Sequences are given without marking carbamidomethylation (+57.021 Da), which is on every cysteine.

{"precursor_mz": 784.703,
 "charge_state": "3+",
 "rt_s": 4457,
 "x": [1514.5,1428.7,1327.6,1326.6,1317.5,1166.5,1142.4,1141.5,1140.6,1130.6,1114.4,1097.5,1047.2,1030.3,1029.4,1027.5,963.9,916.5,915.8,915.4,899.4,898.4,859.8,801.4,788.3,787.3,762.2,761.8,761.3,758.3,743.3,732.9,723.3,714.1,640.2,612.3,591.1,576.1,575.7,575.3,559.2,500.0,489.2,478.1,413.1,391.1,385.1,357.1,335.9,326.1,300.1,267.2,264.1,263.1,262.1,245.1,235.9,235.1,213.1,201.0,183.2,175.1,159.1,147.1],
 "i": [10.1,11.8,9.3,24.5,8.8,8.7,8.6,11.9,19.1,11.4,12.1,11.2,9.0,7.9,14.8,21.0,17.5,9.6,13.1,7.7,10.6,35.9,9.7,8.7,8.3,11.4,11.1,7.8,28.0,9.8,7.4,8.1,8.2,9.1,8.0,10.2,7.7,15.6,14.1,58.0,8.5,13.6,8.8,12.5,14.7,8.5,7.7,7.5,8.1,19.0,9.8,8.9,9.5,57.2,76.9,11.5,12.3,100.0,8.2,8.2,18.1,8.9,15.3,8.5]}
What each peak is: 175.1 [y1] | 262.1 [y2] | 478.1 [y4] | 575.3 [y5] | 761.3 [y6] | 898.4 [y7] | 1027.5 [y8] | 1140.6 [y9] | 1326.6 [y10] | 758.3 [y12 2+] | 801.4 [y13 2+] | 915.8 [y15 2+] | 963.9 [y16 2+] | 743.3 [y6-H2O] | 787.3 [b13-H2O 2+] | 235.1 [a2] | 245.1 [b2-H2O or y2-NH3] | 159.1 [imm(W)] | 899.4 [y7 iso1] | 1141.5 [y9 iso1] | 1327.6 [y10 iso1]
Sequences that fit:
1) YVYPLDSSTWIEHWPTDSR - 99%
Elemental formula: C109H150N26O33
Calculated mass: 2351.0859 Da
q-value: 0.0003
Stretches of unproven order: Y1-Y3, L5-D6, S8-T9, T16-D17

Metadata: The protease here was trypsin. Fragmentation | HCD. Low-resolution MS/MS; allow 0.5 m/z on fragment masses.